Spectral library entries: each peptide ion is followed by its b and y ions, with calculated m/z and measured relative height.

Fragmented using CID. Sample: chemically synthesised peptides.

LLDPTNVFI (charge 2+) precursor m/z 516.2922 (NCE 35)
m/z 227.175 (50) b2
m/z 279.170 (775) y2
m/z 342.202 (300) b3
m/z 378.239 (400) y3
m/z 439.255 (225) b4
m/z 492.282 (225) y4
m/z 540.303 (125) b5
m/z 654.346 (400) b6
m/z 690.382 (250) y6
m/z 753.414 (1000) b7
m/z 805.409 (100) y7
m/z 900.483 (825) b8
m/z 918.493 (25) y8

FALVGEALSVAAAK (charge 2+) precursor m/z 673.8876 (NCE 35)
m/z 218.150 (40) y2
m/z 219.113 (90) b2
m/z 289.187 (80) y3
m/z 332.197 (200) b3
m/z 360.224 (100) y4
m/z 431.265 (180) b4
m/z 459.293 (110) y5
m/z 488.287 (50) b5
m/z 508.293 (20) y11^2
m/z 546.325 (270) y6
m/z 617.329 (110) b6
m/z 659.409 (220) y7
m/z 688.366 (70) b7
m/z 730.446 (180) y8
m/z 801.451 (180) b8
m/z 859.488 (150) y9
m/z 888.483 (60) b9
m/z 916.510 (1000) y10
m/z 987.551 (40) b10
m/z 1015.578 (270) y11
m/z 1058.588 (80) b11
m/z 1128.662 (70) y12
m/z 1129.625 (90) b12
m/z 1199.699 (20) y13
m/z 1200.662 (40) b13

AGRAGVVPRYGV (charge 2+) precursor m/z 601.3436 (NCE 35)
m/z 175.108 (12) y2
m/z 256.651 (61) b6^2
m/z 285.167 (293) b3
m/z 338.171 (73) y3
m/z 345.700 (12) y6^2
m/z 354.711 (122) b8^2
m/z 356.204 (122) b4
m/z 395.235 (98) y7^2
m/z 413.226 (219) b5
m/z 423.745 (37) y8^2
m/z 432.762 (524) b9^2
m/z 459.264 (49) y9^2
m/z 494.272 (159) y4
m/z 512.294 (476) b6
m/z 514.293 (195) b10^2
m/z 537.314 (159) y10^2
m/z 542.804 (1000) b11^2
m/z 565.825 (329) y11^2
m/z 591.325 (805) y5
m/z 611.362 (598) b7
m/z 690.393 (476) y6
m/z 789.462 (207) y7
m/z 846.483 (402) y8
m/z 917.520 (659) y9
m/z 1027.580 (37) b10
m/z 1084.601 (49) b11

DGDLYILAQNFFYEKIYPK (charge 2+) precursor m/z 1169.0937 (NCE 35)
m/z 401.167 (60) b4
m/z 407.229 (220) y3
m/z 520.313 (100) y4
m/z 564.230 (250) b5
m/z 617.829 (20) y9^2
m/z 648.408 (180) y5
m/z 677.314 (270) b6
m/z 738.880 (20) y11^2
m/z 774.398 (60) y12^2
m/z 777.451 (110) y6
m/z 790.398 (160) b7
m/z 830.940 (160) y13^2
m/z 861.435 (180) b8
m/z 887.482 (140) y14^2
m/z 909.441 (20) b15^2
m/z 940.514 (220) y7
m/z 969.014 (250) y15^2
m/z 989.494 (80) b9
m/z 1025.556 (360) y16^2
m/z 1083.069 (30) y17^2
m/z 1087.582 (290) y8
m/z 1096.041 (20) b18^2
m/z 1103.537 (80) b10
m/z 1111.580 (470) y18^2
m/z 1234.651 (310) y9
m/z 1250.605 (170) b11
m/z 1348.694 (510) y10
m/z 1397.674 (80) b12
m/z 1476.752 (530) y11
m/z 1547.789 (1000) y12
m/z 1560.737 (50) b13
m/z 1660.873 (730) y13
m/z 1689.780 (90) b14
m/z 1773.957 (190) y14
m/z 1817.875 (30) b15
m/z 1930.958 (260) b16
m/z 1937.021 (40) y15

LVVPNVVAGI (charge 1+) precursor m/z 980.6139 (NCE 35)
m/z 523.324 (70) b5
m/z 622.392 (300) b6
m/z 669.393 (1000) y7
m/z 721.461 (320) b7
m/z 768.461 (270) y8
m/z 792.498 (360) b8
m/z 849.519 (180) b9

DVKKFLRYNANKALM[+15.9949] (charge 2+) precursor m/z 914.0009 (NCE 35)
m/z 471.293 (10) b4
m/z 478.269 (30) y4
m/z 592.312 (30) y5
m/z 618.361 (40) b5
m/z 663.349 (20) y6
m/z 675.370 (50) b11^2
m/z 731.445 (160) b6
m/z 739.417 (240) b12^2
m/z 742.906 (60) y12^2
m/z 774.936 (430) b13^2
m/z 777.392 (30) y7
m/z 806.953 (70) y13^2
m/z 831.478 (1000) b14^2
m/z 856.487 (210) y14^2
m/z 887.546 (70) b7
m/z 940.456 (20) y8
m/z 1050.609 (20) b8
m/z 1096.557 (50) y9
m/z 1164.652 (60) b9
m/z 1209.641 (20) y10
m/z 1235.690 (60) b10
m/z 1349.732 (60) b11
m/z 1356.709 (50) y11
m/z 1477.827 (40) b12
m/z 1484.804 (20) y12
m/z 1548.865 (20) b13